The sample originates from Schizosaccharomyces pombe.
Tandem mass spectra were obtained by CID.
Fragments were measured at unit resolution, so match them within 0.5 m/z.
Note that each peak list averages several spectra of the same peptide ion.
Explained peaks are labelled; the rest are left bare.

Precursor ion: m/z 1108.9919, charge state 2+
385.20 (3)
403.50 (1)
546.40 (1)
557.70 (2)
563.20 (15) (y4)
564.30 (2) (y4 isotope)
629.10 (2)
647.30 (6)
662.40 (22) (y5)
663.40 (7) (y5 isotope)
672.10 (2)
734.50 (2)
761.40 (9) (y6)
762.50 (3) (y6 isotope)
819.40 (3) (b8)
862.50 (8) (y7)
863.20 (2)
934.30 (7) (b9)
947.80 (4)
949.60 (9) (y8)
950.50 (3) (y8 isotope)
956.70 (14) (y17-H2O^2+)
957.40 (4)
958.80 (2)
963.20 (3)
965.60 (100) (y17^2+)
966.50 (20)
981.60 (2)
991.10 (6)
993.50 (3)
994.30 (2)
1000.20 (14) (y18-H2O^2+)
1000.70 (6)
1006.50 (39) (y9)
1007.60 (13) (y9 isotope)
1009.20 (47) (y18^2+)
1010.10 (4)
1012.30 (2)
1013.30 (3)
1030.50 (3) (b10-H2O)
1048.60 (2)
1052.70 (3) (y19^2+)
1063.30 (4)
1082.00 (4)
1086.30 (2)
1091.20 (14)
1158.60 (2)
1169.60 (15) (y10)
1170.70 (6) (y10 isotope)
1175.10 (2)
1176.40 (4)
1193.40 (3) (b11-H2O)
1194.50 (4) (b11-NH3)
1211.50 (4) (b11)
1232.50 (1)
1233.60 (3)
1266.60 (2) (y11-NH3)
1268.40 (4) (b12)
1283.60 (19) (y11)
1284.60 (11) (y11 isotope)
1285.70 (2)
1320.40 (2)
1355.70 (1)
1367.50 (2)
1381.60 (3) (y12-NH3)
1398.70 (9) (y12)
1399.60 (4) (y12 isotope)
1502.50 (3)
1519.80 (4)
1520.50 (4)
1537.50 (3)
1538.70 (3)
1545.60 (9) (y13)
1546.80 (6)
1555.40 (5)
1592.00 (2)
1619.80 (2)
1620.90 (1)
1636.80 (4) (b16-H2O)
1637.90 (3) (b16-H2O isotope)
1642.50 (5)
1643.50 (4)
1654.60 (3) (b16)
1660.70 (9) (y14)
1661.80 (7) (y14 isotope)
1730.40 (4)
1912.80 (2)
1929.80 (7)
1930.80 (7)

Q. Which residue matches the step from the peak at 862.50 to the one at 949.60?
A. A difference of 87.10 is observed; it matches serine (S), residue mass 87.03.

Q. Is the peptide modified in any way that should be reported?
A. Yes, the peptide carries carbamidomethylation on C17.

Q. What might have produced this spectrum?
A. ISSPGDDFDNYGSTVVC[+57.0215]DIR, high, 99%

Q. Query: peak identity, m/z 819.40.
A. Ion: b8. m/z: 819.40. Corresponds to the first 8 residues (ISSPGDDF), charge 1+.

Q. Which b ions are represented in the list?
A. b8, b9, b11, b12 and b16.

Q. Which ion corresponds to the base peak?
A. mz=965.60; ion=y17^2+; description=the last 17 residues (PGDDFDNYGSTVVCDIR), charge 2+

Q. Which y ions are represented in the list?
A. y4, y5, y6, y7, y8, y9, y10, y11, y12, y13, y14, y17, y18 and y19.